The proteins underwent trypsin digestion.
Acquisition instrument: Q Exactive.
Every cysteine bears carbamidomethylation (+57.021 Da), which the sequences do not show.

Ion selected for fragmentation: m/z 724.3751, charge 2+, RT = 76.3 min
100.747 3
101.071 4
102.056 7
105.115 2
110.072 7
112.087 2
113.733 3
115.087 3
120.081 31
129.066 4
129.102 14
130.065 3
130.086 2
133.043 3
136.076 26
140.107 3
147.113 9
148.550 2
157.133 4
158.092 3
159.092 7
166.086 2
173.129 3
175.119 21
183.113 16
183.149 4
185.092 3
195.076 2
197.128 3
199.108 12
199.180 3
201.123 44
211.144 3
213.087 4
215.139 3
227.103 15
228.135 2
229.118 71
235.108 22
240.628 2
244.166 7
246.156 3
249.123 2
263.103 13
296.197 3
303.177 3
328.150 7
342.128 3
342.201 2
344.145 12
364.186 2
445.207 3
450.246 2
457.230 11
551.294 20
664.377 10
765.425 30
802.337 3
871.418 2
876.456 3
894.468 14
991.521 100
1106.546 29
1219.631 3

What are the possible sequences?
LDIDPETITFQR
Match confidence: firm

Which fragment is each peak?
991.521: y8 | 229.118: b2 | 201.123: a2 | 120.081: imm. F | 765.425: y6 | 1106.546: y9 | 175.119: y1 | 551.294: y4 | 227.103: int(PE) | 894.468: y7 | 344.145: int(DID) | 199.108: int(PE-CO) | 457.230: b4 | 664.377: y5 | 102.056: imm. E | 328.150: int(PET) | 101.071: imm. Q | 213.087: int(DP) | 1219.631: y10 | 158.092: y1-NH3 | 876.456: y7-H2O | 215.139: int(TI) | 185.092: int(DP-CO) | 197.128: int(TI-H2O) | 342.128: int(DPE) | 303.177: y2 | 450.246: y3 | 342.201: b3 | 112.087: imm. R-NH3 | 249.123: int(TF)